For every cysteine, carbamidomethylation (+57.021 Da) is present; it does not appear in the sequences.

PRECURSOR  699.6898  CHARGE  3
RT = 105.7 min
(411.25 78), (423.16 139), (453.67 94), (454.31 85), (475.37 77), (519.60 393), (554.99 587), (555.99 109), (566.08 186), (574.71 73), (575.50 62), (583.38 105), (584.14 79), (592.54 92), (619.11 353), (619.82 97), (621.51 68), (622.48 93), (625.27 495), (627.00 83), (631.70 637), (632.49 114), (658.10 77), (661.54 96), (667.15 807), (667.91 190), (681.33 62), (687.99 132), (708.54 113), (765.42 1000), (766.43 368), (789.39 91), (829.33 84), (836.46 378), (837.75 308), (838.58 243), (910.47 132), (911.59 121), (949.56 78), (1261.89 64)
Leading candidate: (-17.03)-QIPTPEDAVTILAGSPLS(+79.97)PK
ID confidence: 60%
Lower-ranked matches: (-17.03)-QIPTPEDAVTILAGS(+79.97)PLSPK, probability 35%
From protein: Nascent polypeptide-associated complex subunit alpha, muscle-specific form (Naca, P70670)
Position in protein: 1160-1179
Protein's organism: Mus musculus
Measured neutral mass: 2096.048 Da
Assignments (first sequence): 411.25 (y3); 423.16 (b4); 475.37 (y9++); 566.08 (b11-H2O++); 574.71 (b11++); 622.48 (b12-H2O++); 631.70 (b12++ or y12++); 658.10 (b13-H2O++); 708.54 (y6); 765.42 (y7); 766.43 (y7 13C); 789.39 (y15++ or y16-H3PO4++); 836.46 (y8); 837.75 (y16++); 949.56 (y9); 1261.89 (b12)

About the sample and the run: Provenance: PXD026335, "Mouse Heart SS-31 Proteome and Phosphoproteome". The sample was prepared from Mus musculus. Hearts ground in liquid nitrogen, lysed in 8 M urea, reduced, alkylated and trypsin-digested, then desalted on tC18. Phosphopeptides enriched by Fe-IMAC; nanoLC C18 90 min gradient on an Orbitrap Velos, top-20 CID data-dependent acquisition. Sample details: material: heart; extract: phosphopeptide enrichment (Fe-IMAC); method: LTQ Orbitrap Velos, CID ion trap MS/MS. Enzyme: trypsin. Frag. method: CID. Low-resolution MS/MS; allow 0.5 m/z on fragment masses.